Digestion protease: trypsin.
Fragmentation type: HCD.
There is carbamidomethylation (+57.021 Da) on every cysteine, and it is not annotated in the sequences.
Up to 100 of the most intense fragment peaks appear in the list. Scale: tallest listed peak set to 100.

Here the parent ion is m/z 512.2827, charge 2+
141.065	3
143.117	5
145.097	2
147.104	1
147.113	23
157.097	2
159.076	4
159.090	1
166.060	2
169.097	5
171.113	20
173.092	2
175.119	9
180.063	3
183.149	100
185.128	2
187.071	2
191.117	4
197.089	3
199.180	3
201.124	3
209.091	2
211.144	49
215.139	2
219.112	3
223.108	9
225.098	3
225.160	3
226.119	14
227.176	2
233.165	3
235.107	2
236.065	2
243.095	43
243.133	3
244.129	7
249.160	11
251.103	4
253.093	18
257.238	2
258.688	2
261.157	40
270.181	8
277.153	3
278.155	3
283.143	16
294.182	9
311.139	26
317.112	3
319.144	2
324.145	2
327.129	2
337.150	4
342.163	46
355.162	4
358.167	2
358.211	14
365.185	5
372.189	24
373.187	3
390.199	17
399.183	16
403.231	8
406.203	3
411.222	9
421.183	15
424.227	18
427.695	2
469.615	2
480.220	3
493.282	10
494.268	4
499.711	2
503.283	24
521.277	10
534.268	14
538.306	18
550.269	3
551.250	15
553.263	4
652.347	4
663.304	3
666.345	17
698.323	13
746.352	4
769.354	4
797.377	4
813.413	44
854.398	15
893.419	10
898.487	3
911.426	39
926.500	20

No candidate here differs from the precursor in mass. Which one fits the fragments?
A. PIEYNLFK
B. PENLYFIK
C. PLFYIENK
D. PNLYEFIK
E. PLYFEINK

Candidate C, PLFYIENK. b and y ions that find a matching peak: 6 for A, 2 for B, 10 for C, 2 for D and 7 for E.

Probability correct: 90%
Ion assignments: 147.113 y(1)+, 261.157 y(2)+, 390.199 y(3)+, 503.283 y(4)+, 666.345 y(5)+, 813.413 y(6)+, 926.500 y(7)+, 211.144 b(2)+, 358.211 b(3)+, 521.277 b(4)+, 244.129 y(2)-NH3+, 372.189 y(3)-H2O+, 183.149 a(2)+, 493.282 a(4)+, 424.227 internal LFY, 553.263 internal FYIE